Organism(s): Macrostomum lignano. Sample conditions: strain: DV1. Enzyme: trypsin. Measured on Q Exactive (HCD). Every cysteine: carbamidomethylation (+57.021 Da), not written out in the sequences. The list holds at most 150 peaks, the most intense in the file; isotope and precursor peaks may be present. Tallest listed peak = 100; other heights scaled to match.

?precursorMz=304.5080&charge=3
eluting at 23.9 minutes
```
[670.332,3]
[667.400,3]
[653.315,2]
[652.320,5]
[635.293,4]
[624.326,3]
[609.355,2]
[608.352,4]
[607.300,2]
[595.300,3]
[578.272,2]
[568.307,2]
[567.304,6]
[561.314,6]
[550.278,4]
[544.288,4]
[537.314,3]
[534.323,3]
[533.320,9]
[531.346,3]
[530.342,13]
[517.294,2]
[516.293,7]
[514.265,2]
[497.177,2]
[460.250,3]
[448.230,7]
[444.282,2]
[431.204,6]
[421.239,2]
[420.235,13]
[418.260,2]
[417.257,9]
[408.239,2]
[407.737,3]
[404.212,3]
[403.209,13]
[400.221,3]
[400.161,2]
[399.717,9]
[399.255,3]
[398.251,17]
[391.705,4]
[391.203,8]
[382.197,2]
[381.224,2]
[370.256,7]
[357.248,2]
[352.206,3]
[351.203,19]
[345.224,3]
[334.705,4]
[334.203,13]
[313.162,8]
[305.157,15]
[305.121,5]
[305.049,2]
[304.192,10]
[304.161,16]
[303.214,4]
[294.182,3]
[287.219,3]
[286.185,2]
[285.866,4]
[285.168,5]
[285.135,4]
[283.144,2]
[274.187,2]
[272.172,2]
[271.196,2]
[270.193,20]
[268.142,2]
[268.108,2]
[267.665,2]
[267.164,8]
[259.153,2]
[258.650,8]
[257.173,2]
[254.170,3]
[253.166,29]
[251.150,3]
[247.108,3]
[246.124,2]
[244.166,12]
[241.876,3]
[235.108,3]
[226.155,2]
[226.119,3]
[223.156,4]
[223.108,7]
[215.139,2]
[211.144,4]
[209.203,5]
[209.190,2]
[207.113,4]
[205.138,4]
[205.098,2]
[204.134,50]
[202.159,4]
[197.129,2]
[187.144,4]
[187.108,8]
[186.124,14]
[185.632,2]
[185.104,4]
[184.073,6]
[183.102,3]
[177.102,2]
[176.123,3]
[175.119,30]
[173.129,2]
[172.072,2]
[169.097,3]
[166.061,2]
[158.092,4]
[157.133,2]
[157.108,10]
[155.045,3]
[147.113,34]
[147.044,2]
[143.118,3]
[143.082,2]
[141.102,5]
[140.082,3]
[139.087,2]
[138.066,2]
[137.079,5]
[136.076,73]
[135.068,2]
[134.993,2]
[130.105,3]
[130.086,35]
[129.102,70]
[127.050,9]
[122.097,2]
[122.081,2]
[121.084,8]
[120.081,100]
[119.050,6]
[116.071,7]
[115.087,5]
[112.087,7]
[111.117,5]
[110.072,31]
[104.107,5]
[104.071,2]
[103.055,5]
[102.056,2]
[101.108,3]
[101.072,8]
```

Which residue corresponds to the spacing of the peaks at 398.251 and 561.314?
The match is tyrosine (Y): gap 163.063, residue mass 163.063.

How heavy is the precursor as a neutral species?
First m/z − 1.00728, then × 3: 910.502 Da.

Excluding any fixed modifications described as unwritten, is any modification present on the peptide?
The answer is no.

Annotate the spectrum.
y1 (147.113); y2 (204.134); y3 (351.203); y4 (514.265); y6^2 (399.717); b2 (270.193); b3 (398.251); b4 (561.314); y1-H2O (129.102); y1-NH3 (130.086); y2-H2O (186.124); y2-NH3 (187.108); y6-NH3^2 (391.203); b2-NH3 (253.166); b3-NH3 (381.224); b4-NH3 (544.288); a3 (370.256); a4 (533.320); int. FG-CO (177.102); int. FG (205.098); int. RQ-CO (257.173); int. RQ (285.168); int. RQY (448.230); int. RQYF (595.300); Imm-Q (101.072); Imm-K (101.108); Imm-R-NH3 (112.087); Imm-F (120.081); Imm-Y (136.076); Imm-F isotope (121.084); y1-H2O isotope (130.105); Imm-Y isotope (137.079); y2 isotope (205.138); b2-NH3 isotope (254.170); b2 isotope (271.196); y3 isotope (352.206); y6-NH3^2 isotope (391.705); b3 isotope (399.255); y6^2 isotope (400.221); a4 isotope (534.323)

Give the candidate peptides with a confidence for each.
IRQYFGK, 99%